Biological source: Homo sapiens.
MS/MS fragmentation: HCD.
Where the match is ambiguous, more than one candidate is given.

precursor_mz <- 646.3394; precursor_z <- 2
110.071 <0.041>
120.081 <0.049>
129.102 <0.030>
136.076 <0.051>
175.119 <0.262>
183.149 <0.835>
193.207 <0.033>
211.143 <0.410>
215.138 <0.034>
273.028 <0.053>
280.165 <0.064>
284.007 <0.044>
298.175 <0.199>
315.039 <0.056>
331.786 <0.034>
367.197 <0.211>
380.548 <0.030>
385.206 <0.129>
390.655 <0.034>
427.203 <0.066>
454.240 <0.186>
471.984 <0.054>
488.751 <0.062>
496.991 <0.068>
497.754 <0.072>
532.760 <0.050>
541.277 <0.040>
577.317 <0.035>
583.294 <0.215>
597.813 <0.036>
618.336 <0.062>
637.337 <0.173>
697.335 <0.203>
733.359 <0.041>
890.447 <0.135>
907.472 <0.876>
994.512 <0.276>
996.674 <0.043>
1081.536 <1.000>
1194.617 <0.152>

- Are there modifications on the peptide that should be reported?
  Nope.

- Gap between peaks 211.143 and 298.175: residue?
  Spacing 87.032 -> serine (S), residue mass 87.032.

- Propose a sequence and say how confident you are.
  PLSSPLNGVHDR
Confidence in the match: firm, 99%
Competing matches: none found

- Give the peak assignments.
  1081.536  y10
907.472  y8
183.149  a2
211.143  b2
994.512  y9
175.119  y1
583.294  y5
367.197  b4-H2O
697.335  y6
298.175  b3
454.240  y8 2+
637.337  precursor-H2O 2+
1194.617  y11
890.447  y8-NH3
385.206  b4
497.754  y9 2+
427.203  y3
280.165  b3-H2O
488.751  y9-H2O 2+
618.336  internal-PLNGVH
532.760  y10-NH3 2+
110.071  immonium H
597.813  y11 2+

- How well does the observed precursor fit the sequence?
  Computed m/z 646.3413, giving -2.9 ppm error.

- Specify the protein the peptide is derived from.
  Beta-galactosidase (GLB1, P16278), residues 431 to 442.

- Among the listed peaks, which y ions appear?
  y1, y3, y5, y6, y8, y9, y10 and y11.